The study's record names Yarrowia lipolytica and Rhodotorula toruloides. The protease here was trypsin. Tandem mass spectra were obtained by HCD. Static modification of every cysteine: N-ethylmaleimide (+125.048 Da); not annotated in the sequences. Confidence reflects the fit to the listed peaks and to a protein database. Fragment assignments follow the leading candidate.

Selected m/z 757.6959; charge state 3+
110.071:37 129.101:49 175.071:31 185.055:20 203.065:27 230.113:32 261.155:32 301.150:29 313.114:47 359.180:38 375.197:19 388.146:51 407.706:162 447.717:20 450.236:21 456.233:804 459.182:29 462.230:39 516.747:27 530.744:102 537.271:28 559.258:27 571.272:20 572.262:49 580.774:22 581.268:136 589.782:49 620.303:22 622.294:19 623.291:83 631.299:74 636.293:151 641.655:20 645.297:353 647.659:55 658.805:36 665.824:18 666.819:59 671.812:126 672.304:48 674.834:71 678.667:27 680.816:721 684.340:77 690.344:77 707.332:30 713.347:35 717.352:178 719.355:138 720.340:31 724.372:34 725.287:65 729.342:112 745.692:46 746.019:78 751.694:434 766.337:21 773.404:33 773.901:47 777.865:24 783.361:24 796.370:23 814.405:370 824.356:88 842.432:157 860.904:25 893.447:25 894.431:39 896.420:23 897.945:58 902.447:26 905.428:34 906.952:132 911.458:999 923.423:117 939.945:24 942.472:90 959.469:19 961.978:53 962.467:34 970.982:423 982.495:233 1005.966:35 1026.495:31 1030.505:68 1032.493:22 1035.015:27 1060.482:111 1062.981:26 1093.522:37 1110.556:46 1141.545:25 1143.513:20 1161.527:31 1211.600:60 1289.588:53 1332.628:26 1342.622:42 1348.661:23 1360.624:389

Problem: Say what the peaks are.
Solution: 261.155 y2; 375.197 y3; 462.230 y4; 620.303 y6; 717.352 y7; 359.180 y7++; 814.405 y8; 407.706 y8++; 911.458 y9; 456.233 y9++; 982.495 y10; 1110.556 y11; 1211.600 y12; 1348.661 y13; 674.834 y13++; 724.372 y14++; 773.901 y15++; 842.432 y16++; 906.952 y17++; 942.472 y18++; 970.982 y19++; 647.659 y19+++; 1035.015 y20++; 690.344 y20+++; 719.355 y21+++; 203.065 b2; 388.146 b4; 459.182 b5; 725.287 b7; 824.356 b8; 923.423 b9; 1060.482 b10; 530.744 b10++; 1161.527 b11; 581.268 b11++; 1289.588 b12; 645.297 b12++; 1360.624 b13; 680.816 b13++; 729.342 b14++; 777.865 b15++; 905.428 b18++; 1005.966 b20++; 1062.981 b21++; 129.101 y1-H2O; 893.447 y9-H2O; 894.431 y9-NH3; 447.717 y9-NH3++; 1093.522 y11-NH3; 665.824 y13-H2O++; 897.945 y17-H2O++; 961.978 y19-H2O++; 962.467 y19-NH3++; 1026.495 y20-NH3++; 185.055 b2-H2O; 313.114 b3-H2O; 1143.513 b11-H2O; 572.262 b11-H2O++; 636.293 b12-H2O++; 1342.622 b13-H2O; 671.812 b13-H2O++; 672.304 b13-NH3++; 720.340 b14-H2O++; 860.904 b17-H2O++; 896.420 b18-H2O++; 939.945 b19-H2O++; 175.071 a2; 1332.628 a13; 751.694 prec-H2O+++; 230.113 internal-TQ; 301.150 internal-TQA; 450.236 internal-PPPSA; 537.271 internal-PPPSAS; 110.071 immonium H

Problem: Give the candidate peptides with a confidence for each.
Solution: DSQGAEHVVHTQAPPPSASNNK
Probability correct: 99%